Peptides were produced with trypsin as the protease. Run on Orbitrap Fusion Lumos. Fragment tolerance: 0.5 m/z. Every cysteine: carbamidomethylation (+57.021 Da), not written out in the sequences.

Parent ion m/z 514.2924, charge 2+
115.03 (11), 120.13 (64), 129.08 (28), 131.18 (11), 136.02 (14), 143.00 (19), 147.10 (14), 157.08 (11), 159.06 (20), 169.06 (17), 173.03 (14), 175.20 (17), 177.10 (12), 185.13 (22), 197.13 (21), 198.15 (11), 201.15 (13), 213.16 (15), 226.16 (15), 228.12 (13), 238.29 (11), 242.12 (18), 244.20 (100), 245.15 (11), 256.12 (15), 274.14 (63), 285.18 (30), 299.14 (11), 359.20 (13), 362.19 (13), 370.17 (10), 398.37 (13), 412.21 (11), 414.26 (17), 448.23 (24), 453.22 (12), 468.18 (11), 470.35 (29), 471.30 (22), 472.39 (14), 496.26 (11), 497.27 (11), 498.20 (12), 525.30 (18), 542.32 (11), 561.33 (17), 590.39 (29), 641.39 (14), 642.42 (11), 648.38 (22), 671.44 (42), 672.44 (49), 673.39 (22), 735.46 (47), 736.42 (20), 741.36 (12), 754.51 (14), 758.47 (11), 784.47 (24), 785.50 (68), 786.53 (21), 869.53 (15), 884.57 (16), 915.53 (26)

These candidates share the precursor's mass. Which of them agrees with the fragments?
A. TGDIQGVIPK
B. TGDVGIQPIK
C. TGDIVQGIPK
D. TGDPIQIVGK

TGDIVQGIPK (C). b and y ions matched to peaks: 9 for A, 6 for B, 11 for C and 5 for D.

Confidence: secure, 99%
Ions assigned: [(244.20, "y2"), (274.14, "b3"), (671.44, "b7"), (784.47, "b8"), (159.06, "b2"), (525.30, "y5-NH3"), (414.26, "y4"), (256.12, "b3-H2O"), (226.16, "y2-H2O"), (869.53, "y8"), (147.10, "y1"), (641.39, "y6"), (754.51, "y7"), (359.20, "a4"), (468.18, "b5-H2O"), (542.32, "y5"), (131.18, "a2")]